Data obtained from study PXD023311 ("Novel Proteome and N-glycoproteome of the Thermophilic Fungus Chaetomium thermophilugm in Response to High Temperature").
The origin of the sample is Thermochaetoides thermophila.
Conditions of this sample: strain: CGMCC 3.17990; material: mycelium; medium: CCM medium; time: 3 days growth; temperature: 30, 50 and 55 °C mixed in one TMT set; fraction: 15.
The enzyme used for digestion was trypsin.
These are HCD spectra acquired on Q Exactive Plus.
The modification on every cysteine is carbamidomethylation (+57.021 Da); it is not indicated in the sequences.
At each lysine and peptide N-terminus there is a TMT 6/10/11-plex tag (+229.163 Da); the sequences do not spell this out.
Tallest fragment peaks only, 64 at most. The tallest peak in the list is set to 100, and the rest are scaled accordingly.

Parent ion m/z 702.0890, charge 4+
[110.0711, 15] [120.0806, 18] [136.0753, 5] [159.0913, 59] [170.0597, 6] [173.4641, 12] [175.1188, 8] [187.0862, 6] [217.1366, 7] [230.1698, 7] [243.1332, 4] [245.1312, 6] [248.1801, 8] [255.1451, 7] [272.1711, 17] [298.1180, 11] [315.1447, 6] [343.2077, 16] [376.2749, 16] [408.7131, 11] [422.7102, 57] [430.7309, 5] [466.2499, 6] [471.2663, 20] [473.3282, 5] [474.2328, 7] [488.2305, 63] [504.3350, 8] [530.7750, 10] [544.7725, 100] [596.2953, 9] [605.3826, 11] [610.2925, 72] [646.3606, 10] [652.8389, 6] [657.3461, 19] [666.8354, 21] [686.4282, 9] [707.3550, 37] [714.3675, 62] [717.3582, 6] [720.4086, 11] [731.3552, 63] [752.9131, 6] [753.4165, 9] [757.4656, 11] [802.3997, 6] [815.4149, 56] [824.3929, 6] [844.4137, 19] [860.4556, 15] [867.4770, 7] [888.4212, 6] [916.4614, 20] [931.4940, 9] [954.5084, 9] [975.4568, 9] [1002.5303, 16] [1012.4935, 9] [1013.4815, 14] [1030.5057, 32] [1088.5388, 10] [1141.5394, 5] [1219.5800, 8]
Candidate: NFTDHMLMIEWQNTTGWQAPR
Match confidence: very strong
Alternative assignments: none in contention
Elemental formula: C122[13C]4H186N33[15N]O35S2
Share of listed intensity explained: 77%
Protein: Branched-chain-amino-acid aminotransferase (CTHT_0042870, G0SAN1)
Position in protein: 76-96
Organism: Chaetomium thermophilum
Precursor neutral mass: 2804.327 Da
Identified fragments:
[110.0711, 15](H immonium) [120.0806, 18](F immonium) [136.0753, 5](?) [159.0913, 59](W immonium) [170.0597, 6](?) [173.4641, 12](?) [175.1188, 8](y1) [187.0862, 6](?) [217.1366, 7](ML-CO internal) [230.1698, 7](whole tag) [243.1332, 4](IE internal) [245.1312, 6](ML internal) [248.1801, 8](?) [255.1451, 7](y2-NH3) [272.1711, 17](y2) [298.1180, 11](?) [315.1447, 6](WQ internal) [343.2077, 16](y3) [376.2749, 16](?) [408.7131, 11](?) [422.7102, 57](b5(2+)) [430.7309, 5](?) [466.2499, 6](?) [471.2663, 20](y4) [473.3282, 5](?) [474.2328, 7](?) [488.2305, 63](b6(2+)) [504.3350, 8](?) [530.7750, 10](?) [544.7725, 100](b7(2+)) [596.2953, 9](?) [605.3826, 11](?) [610.2925, 72](b8(2+)) [646.3606, 10](?) [652.8389, 6](?) [657.3461, 19](y5) [666.8354, 21](b9(2+)) [686.4282, 9](?) [707.3550, 37](b4) [714.3675, 62](y6) [717.3582, 6](?) [720.4086, 11](?) [731.3552, 63](b10(2+)) [752.9131, 6](?) [753.4165, 9](?) [757.4656, 11](?) [802.3997, 6](?) [815.4149, 56](y7) [824.3929, 6](b11(2+)) [844.4137, 19](b5) [860.4556, 15](?) [867.4770, 7](?) [888.4212, 6](b12(2+)) [916.4614, 20](y8) [931.4940, 9](?) [954.5084, 9](?) [975.4568, 9](b6) [1002.5303, 16](?) [1012.4935, 9](y9-H2O) [1013.4815, 14](y9-NH3) [1030.5057, 32](y9) [1088.5388, 10](b7) [1141.5394, 5](y10-NH3) [1219.5800, 8](b8)
Probably co-isolated: VSTEVDAAFSFDTQK, 3+, precursor 701.70. Ions: y1 376.2749, y2 504.3350, y3 605.3826, b4 646.3606, y4 720.4086, b6 860.4556, y5 867.4770, b7 931.4940, y6 954.5084, b8 1002.5303